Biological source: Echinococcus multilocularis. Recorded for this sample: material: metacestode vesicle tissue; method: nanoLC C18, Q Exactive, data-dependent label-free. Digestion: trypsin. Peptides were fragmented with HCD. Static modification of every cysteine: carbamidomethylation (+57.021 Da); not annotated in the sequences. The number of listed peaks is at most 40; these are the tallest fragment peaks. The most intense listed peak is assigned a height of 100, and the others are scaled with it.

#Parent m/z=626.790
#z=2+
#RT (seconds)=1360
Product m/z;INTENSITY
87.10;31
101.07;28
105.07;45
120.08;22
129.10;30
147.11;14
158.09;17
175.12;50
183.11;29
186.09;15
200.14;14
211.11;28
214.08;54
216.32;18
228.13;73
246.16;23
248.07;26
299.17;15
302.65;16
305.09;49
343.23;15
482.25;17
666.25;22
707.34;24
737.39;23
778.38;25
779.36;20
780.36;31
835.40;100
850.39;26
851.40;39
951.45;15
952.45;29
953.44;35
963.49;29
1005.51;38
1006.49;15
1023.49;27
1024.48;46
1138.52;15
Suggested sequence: SCGIGAGQFAER
Chance of being right: 99%
Elemental formula: C51H81N17O18S | Share of listed intensity explained: 41% | Bond coverage: 6 of 11 | Precursor neutral mass: 1251.565 Da
Fragment annotation: 101.07 (imm Q), 120.08 (imm F), 158.09 (y(1)-NH3), 175.12 (y(1)), 186.09 (internal-GAG), 228.13 (internal-GIG), 248.07 (b(2)), 299.17 (internal-GIGA), 305.09 (b(3)), 707.34 (y(6)), 778.38 (y(7)), 835.40 (y(8)), 1005.51 (y(10))